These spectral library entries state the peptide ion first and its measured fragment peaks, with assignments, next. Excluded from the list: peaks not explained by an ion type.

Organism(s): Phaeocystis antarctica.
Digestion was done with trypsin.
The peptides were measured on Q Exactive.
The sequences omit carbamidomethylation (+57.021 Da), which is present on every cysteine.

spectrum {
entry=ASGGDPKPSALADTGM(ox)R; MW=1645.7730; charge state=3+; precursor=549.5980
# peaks
m/z 131.081 intensidad 737 <a2>
m/z 141.065 intensidad 252 <b2-H2O>
m/z 158.092 intensidad 103 <y1-NH3>
m/z 159.076 intensidad 694 <b2>
m/z 175.119 intensidad 438 <y1>
m/z 198.087 intensidad 216 <b3-H2O>
m/z 256.128 intensidad 106 <PSA internal>
m/z 315.177 intensidad 277 <y3-CH4SO>
m/z 317.108 intensidad 225 <SGGD internal>
m/z 327.130 intensidad 121 <GGDP internal>
m/z 379.174 intensidad 248 <y3>
m/z 416.225 intensidad 819 <y4-CH4SO>
m/z 480.223 intensidad 633 <y4>
m/z 481.277 intensidad 347 <PKPSA internal>
m/z 531.251 intensidad 650 <y5-CH4SO>
m/z 594.364 intensidad 217 <PKPSAL internal>
m/z 595.250 intensidad 710 <y5>
m/z 598.322 intensidad 268 <y12-CH4SO^2>
m/z 602.290 intensidad 747 <y6-CH4SO>
m/z 630.324 intensidad 320 <y12^2>
m/z 666.287 intensidad 555 <y6>
m/z 715.368 intensidad 221 <y7-CH4SO>
m/z 779.367 intensidad 248 <y7>
m/z 797.375 intensidad 248 <b9>
m/z 868.415 intensidad 388 <b10>
m/z 970.495 intensidad 1000 <y10-CH4SO>
m/z 1034.486 intensidad 637 <y10>
}
Confidence: 0.99

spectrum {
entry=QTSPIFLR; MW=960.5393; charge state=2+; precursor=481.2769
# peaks
m/z 70.066 intensidad 546 <immonium P>
m/z 74.061 intensidad 80 <immonium T>
m/z 84.045 intensidad 148 <immonium Q-NH3>
m/z 86.097 intensidad 1000 <immonium L/I>
m/z 101.071 intensidad 139 <a1>
m/z 112.087 intensidad 47 <immonium R-NH3>
m/z 120.081 intensidad 271 <immonium F>
m/z 157.097 intensidad 59 <SP-CO internal>
m/z 158.092 intensidad 56 <y1-NH3>
m/z 167.081 intensidad 40 <SP-H2O internal>
m/z 175.119 intensidad 368 <y1>
m/z 183.149 intensidad 160 <PI-CO internal>
m/z 185.092 intensidad 122 <SP internal>
m/z 202.119 intensidad 50 <a2>
m/z 211.144 intensidad 48 <PI internal>
m/z 212.103 intensidad 134 <b2-H2O>
m/z 213.086 intensidad 45 <b2-NH3>
m/z 230.113 intensidad 46 <b2>
m/z 288.203 intensidad 100 <y2>
m/z 299.137 intensidad 84 <b3-H2O>
m/z 323.206 intensidad 114 <y5^2>
m/z 418.248 intensidad 24 <y3-NH3>
m/z 435.271 intensidad 254 <y3>
m/z 472.272 intensidad 73 <prec-H2O^2>
m/z 548.355 intensidad 100 <y4>
m/z 645.408 intensidad 245 <y5>
m/z 732.442 intensidad 166 <y6>
}
Confidence: 0.99